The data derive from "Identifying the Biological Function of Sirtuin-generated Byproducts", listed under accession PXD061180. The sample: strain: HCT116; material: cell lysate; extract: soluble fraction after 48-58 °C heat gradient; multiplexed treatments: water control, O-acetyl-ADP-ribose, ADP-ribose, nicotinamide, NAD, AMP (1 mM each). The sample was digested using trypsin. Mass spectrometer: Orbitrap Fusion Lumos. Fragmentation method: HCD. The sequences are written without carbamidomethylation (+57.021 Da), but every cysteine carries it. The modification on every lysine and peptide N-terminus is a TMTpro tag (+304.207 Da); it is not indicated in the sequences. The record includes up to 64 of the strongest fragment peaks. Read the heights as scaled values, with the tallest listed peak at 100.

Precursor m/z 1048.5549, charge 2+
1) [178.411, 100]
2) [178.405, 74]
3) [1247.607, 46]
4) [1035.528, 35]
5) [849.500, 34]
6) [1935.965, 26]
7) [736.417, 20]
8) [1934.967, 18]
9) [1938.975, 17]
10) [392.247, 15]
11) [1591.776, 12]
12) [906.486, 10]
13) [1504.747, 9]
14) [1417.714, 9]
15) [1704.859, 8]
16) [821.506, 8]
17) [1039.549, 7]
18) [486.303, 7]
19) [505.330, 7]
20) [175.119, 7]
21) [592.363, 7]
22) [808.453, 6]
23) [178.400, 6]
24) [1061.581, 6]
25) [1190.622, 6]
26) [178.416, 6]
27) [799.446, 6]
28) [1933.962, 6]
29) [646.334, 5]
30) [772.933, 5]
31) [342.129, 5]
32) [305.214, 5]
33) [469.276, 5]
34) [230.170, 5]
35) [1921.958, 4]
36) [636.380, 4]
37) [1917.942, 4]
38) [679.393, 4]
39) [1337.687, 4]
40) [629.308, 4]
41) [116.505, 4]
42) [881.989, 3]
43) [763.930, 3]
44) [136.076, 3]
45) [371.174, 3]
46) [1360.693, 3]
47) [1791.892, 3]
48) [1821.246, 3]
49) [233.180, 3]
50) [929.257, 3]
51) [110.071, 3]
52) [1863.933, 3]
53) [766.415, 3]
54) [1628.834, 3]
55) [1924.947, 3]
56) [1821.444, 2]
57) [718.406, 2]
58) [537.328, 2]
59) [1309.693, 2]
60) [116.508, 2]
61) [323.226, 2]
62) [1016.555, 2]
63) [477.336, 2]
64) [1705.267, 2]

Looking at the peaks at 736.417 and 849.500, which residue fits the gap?
Observed difference: 113.083. Matching residue: leucine or isoleucine (L/I). Residue mass: 113.084.

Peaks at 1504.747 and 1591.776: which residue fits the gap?
The distance between the peaks is 87.029, which fits the residue mass of serine (S), 87.032.

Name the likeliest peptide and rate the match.
SLSSGIPDEFICPITR
Confidence in the match: near certain, 99%
Alternatives: -

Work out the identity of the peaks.
m/z 175.119: y1
m/z 305.214: whole tag
m/z 342.129: internal PDE
m/z 371.174: internal ICP
m/z 392.247: b1
m/z 469.276: y4-NH3
m/z 477.336: a2
m/z 486.303: y4
m/z 505.330: b2
m/z 592.363: b3
m/z 629.308: y5-NH3
m/z 646.334: y5
m/z 679.393: b4
m/z 718.406: b5-H2O
m/z 736.417: b5
m/z 821.506: a6
m/z 849.500: b6
m/z 906.486: y7
m/z 1035.528: y8
m/z 1039.549: precursor-H2O^2
m/z 1061.581: b8
m/z 1190.622: b9
m/z 1247.607: y10
m/z 1309.693: a10
m/z 1337.687: b10
m/z 1360.693: y11
m/z 1417.714: y12
m/z 1504.747: y13
m/z 1591.776: y14
m/z 1704.859: y15

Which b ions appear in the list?
b1, b2, b3, b4, b5, b6, b8, b9 and b10.

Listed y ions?
y1, y4, y5, y7, y8, y10, y11, y12, y13, y14 and y15.

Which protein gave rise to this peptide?
WD repeat, SAM and U-box domain-containing protein 1 (WDSUB1, Q8N9V3), residues 399 to 414.

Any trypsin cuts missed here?
None.